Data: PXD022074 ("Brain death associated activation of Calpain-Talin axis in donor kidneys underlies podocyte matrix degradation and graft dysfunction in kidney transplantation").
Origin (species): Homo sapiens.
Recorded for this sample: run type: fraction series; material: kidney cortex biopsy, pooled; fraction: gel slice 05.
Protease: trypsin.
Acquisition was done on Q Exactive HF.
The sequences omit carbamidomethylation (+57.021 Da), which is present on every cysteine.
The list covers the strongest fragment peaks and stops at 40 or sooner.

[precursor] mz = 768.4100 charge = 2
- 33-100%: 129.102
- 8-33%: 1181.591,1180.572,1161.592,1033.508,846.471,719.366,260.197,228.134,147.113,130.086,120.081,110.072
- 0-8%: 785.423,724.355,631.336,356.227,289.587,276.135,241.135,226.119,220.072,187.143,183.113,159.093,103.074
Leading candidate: KAGVFSDLSNQELK
Certainty: 0.90
Precursor mass error: +4.1 ppm | Bond coverage: 5 of 13 | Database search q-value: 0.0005 | Taxon: Homo sapiens
Fragment matches:
m/z 120.081: immonium F
m/z 129.102: y1-H2O
m/z 130.086: y1-NH3
m/z 147.113: y1
m/z 183.113: b2-NH3
m/z 228.134: int AGV
m/z 260.197: y2
m/z 356.227: b4
m/z 631.336: y5
m/z 1033.508: y9
m/z 1180.572: y10